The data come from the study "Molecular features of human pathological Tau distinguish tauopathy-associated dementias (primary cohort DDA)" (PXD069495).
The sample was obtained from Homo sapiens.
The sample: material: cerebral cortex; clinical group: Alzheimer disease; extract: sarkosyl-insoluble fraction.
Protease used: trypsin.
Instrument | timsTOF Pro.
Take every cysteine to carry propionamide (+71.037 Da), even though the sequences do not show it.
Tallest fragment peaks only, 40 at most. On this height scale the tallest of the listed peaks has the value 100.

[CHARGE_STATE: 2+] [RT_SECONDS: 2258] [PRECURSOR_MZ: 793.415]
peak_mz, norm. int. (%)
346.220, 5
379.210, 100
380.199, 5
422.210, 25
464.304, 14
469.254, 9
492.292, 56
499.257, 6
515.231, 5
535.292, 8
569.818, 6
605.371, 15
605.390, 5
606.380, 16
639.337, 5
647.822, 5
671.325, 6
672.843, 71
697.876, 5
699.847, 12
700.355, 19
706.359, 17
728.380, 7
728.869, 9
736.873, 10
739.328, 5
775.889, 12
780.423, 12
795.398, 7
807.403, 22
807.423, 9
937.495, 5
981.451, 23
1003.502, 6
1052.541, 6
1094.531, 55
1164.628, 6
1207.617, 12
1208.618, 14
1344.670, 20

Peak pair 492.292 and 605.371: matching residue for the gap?
Observed 113.079, residue mass 113.084, matched to leucine or isoleucine (L/I).

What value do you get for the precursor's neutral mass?
Multiplying (m/z − 1.00728) by 2 gives a neutral mass of 1584.815 Da.

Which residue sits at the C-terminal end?
K = lysine.

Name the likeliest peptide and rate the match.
{"IQHILCTGNLCTK": "very high"}

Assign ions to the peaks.
b3 = 379.210; y3 = 422.210; b8(2+) = 469.254; b4 = 492.292; y4 = 535.292; b5 = 605.371; y11(2+) = 672.843; y6 = 706.359; y12(2+) = 736.873; y7 = 807.403; b8 = 937.495; y8 = 981.451; y9 = 1094.531; b10 = 1164.628; y10 = 1207.617; y10 isotope = 1208.618; y11 = 1344.670

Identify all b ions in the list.
b3, b4, b5, b8 and b10.

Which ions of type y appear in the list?
y3, y4, y6, y7, y8, y9, y10, y11 and y12.

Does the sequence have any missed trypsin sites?
None present.